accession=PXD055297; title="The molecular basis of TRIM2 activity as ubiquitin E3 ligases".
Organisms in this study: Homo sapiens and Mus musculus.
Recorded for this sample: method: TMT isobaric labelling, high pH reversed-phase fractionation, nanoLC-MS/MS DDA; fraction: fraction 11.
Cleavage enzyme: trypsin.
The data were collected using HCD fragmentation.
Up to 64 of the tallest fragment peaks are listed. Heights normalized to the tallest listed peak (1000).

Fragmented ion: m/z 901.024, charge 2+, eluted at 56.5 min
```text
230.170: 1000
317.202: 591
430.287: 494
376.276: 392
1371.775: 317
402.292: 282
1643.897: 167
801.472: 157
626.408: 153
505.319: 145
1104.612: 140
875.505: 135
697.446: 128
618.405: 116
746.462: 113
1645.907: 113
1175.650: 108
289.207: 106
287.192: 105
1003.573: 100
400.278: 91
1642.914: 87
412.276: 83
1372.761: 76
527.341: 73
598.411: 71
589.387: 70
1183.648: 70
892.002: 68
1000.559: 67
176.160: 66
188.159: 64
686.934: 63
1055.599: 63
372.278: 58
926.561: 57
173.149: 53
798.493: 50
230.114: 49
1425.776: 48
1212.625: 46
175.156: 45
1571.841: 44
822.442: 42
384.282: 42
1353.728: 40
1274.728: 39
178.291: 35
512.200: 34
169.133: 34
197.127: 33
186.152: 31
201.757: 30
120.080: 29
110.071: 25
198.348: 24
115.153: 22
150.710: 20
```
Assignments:
ion	m/z
y1	376.28
y2	505.32
y3	618.41
y4	746.46
y5	875.51
y7	1104.61
y8	1175.65
y9	1274.73
y10	1371.78
b1	317.20
b2	430.29
b3	527.34
b4	626.41
b5	697.45
b6	798.49
b7	926.56
b8	1055.60
b9	1183.65
b11	1425.78
b2-H2O	412.28
a1	289.21
a2	402.29
a4	598.41
PV-CO internal	169.13
PV internal	197.13
TQ internal	230.11
tag ion	230.17
Match: (+229.16)-SLPVATQEQLEK(+229.16)
Reliability: confident, 99%
Mods: a TMT 6/10/11-plex tag on the N-terminus and a TMT 6/10/11-plex tag on K12; Share of listed intensity explained: 72%; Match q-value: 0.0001; Observed mass: 1800.033 Da